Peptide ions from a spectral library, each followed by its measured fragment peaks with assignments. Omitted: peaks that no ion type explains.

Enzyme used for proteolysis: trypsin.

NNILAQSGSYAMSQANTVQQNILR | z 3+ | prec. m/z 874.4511
136.074 9 Y immonium
175.117 16 y1
212.063 19 b2-NH3
229.093 100 b2
288.206 22 y2
290.116 8 AMS internal
314.186 9 a3
325.154 15 b3-NH3
342.177 82 b3
347.140 9 MSQ internal
401.293 12 y3
455.263 13 b4
498.301 7 y4-NH3
509.278 8 b5-NH3
515.331 10 y4
526.302 12 b5
626.372 7 y5-NH3
643.392 21 y5
754.429 10 y6-NH3
771.451 50 y6
867.431 7 b9-H2O
870.531 43 y7
885.459 7 b9
971.567 20 y8
1067.594 11 y9-H2O
1068.606 11 y9-H2O isotope
1085.605 42 y9
1138.638 16 y10-H2O
1139.607 7 y10-NH3
1156.635 22 y10
1284.719 15 y11
1353.726 12 y12-H2O
1371.748 31 y12
Posterior probability: 99%

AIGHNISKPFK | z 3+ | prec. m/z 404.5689
84.081 19 K-NH3 immonium
86.097 100 L/I immonium
110.072 18 H immonium
120.081 44 F immonium
129.103 23 y1-H2O
130.087 9 y1-NH3
147.113 12 y1
157.134 60 a2
167.093 6 GH-CO internal
173.129 2 IS-CO internal
185.129 2 b2
195.088 33 GH internal
201.124 4 IS internal
216.135 6 SK internal
217.134 3 PF-CO internal
228.134 1 NI internal
245.130 2 PF internal
252.109 2 HN internal
294.182 3 y2
309.131 9 GHN internal
391.235 16 y3
422.214 2 IGHN internal
519.330 1 y4
570.829 7 y10^2
606.358 8 y5
719.445 7 y6
816.470 2 y7-NH3
833.486 24 y7
1027.570 54 y9
Posterior probability: 99%

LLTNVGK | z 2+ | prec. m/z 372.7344
72.082 3 V immonium
74.061 3 T immonium
84.081 6 K-NH3 immonium
86.097 100 L/I immonium
129.103 6 y1-H2O
130.087 3 y1-NH3
147.113 4 y1
186.124 2 y2-H2O
197.129 1 LT-H2O internal
199.181 44 a2
204.134 11 y2
215.139 2 LT internal
216.098 8 TN internal
227.176 6 b2
303.203 9 y3
307.187 1 y6-H2O^2
315.166 3 TNV internal
329.182 1 LTN internal
363.729 3 p-H2O^2
417.247 3 y4
518.293 11 y5
Posterior probability: 98%